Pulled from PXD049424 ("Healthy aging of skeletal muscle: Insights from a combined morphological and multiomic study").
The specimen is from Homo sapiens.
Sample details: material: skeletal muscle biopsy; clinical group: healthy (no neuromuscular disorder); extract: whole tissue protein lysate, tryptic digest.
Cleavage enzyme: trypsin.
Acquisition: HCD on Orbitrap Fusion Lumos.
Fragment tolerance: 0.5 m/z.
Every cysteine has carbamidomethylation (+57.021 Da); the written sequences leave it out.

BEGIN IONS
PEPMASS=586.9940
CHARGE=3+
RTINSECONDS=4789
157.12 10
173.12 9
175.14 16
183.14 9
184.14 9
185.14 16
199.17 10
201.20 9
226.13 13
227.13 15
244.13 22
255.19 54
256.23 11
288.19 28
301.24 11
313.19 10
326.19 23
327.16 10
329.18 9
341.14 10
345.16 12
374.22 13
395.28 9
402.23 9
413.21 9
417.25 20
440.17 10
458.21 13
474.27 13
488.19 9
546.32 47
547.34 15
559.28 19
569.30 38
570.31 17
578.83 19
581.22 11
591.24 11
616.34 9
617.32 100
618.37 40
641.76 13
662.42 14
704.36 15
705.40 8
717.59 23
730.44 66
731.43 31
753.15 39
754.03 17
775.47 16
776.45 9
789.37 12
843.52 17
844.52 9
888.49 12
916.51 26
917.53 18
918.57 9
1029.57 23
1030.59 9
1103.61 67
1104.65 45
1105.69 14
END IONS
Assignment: (fo)-ILASDKPYILAEELR (0.85)
Formula: C80H131N19O25; Calculated monoisotopic mass: 1757.9564 Da; Bond coverage: 12 of 14; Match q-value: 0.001; Source protein: Alpha-actinin-2 (ACTN2, P35609); Observed mass: 1757.960 Da
Ions assigned: y1 (175.14), y2 (288.19), y3 (417.25), y4 (546.32), y5 (617.32), y6 (730.44), y7 (843.52), y9 (1103.61), y10^2 (616.34), y12^2 (717.59), y13^2 (753.15), b2 (255.19), b3 (326.19), b4 (413.21), b8 (916.51), b9 (1029.57), y1-H2O (157.12), a2 (227.13), precursor-H2O^3 (581.22), y4 iso1 (547.34), y5 iso1 (618.37), y6 iso1 (731.43), y7 iso1 (844.52), b8 iso1 (917.53), b9 iso1 (1030.59), y9 iso1 (1104.65)